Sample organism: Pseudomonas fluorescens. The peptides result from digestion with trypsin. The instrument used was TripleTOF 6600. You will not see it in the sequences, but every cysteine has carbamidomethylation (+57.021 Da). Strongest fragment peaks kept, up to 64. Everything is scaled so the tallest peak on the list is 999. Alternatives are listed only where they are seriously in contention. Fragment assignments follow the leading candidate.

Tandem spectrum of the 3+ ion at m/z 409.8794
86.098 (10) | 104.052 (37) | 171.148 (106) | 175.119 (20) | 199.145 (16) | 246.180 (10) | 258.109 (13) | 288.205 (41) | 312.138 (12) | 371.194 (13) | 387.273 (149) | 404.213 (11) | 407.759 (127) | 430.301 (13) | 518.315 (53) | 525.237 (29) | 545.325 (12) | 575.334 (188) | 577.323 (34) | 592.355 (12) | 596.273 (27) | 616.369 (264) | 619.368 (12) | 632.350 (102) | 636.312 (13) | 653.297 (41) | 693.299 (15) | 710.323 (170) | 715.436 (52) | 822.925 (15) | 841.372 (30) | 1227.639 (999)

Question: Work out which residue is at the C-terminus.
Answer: Arginine (R)

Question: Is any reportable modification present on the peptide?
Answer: No, there is none to report.

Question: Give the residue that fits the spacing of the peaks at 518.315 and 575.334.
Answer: For a gap of 57.019, the match is glycine (G), with residue mass 57.021.

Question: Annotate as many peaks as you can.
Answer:
mz,ion
175.119,y1+ +R
288.205,y2+ +L
387.273,y3+ +V
518.315,y4+ +M
575.334,y5+ +G
632.350,y6+ +G
525.237,b5+
596.273,b6+ +A
653.297,b7+ +G
710.323,b8+ +G
841.372,b9+ +M
693.299,b8-NH3+
404.213,precursor-NH3+++
86.098,immonium L/I
104.052,immonium M

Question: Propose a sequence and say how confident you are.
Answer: SSHVNAGGMVLR
ID confidence: very strong
Alternatives: none close

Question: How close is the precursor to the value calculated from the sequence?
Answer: Calculated m/z 409.8803 implies an error of -2.1 ppm.

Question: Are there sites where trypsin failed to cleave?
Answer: The peptide contains none.